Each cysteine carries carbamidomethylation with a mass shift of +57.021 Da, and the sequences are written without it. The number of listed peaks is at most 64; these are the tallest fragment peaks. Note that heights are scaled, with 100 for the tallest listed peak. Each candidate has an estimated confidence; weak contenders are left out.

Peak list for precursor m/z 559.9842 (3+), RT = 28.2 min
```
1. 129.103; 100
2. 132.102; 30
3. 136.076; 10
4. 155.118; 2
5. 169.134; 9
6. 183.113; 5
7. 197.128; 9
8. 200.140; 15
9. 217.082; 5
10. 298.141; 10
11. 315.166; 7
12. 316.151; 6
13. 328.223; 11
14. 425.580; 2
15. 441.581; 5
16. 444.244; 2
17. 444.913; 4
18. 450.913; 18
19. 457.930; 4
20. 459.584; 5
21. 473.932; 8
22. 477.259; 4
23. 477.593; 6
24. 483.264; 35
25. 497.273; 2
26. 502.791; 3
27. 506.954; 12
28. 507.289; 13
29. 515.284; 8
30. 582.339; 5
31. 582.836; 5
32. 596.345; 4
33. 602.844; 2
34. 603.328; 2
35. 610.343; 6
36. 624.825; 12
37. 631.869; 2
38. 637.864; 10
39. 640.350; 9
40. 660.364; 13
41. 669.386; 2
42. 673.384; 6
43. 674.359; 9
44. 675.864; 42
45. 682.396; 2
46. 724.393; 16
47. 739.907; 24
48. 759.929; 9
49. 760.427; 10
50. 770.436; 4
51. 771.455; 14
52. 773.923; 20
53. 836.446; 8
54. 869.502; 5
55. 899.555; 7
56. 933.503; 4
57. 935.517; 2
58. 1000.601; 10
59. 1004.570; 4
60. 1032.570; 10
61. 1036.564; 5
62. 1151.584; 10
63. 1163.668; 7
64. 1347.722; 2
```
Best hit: AKDTVYTKGRVMPVL
Confidence: 0.99
Alternative assignments: n/a
Modifications: none
Theoretical neutral mass: 1676.9284 Da
Precursor mass error: +1.4 ppm
Bonds covered: 11 of 14
Source protein: Beta-casein (CSN2, P05814)
Protein's organism: Homo sapiens
Peaks accounted for:
132.102: y1+ +L
328.223: y3+ +PV
771.455: y7+
899.555: y8+ +K
1000.601: y9+ +T
1163.668: y10+ +Y
582.339: y10++
631.869: y11++ +V
682.396: y12++ +T
739.907: y13++ +D
200.140: b2+ +AK
315.166: b3+ +D
515.284: b5+ +TV
610.343: b11++
675.864: b12++ +M
724.393: b13++ +P
773.923: b14++ +V
673.384: y12-H2O++
183.113: b2-NH3+
298.141: b3-NH3+
497.273: b5-H2O+
316.151: int(DTV)
444.244: int(KDTV)
136.076: immonium Y
582.836: y10++ isotope

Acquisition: The sample comes from Homo sapiens. Experimental condition: material: breast milk. Peptide fragmentation: HCD.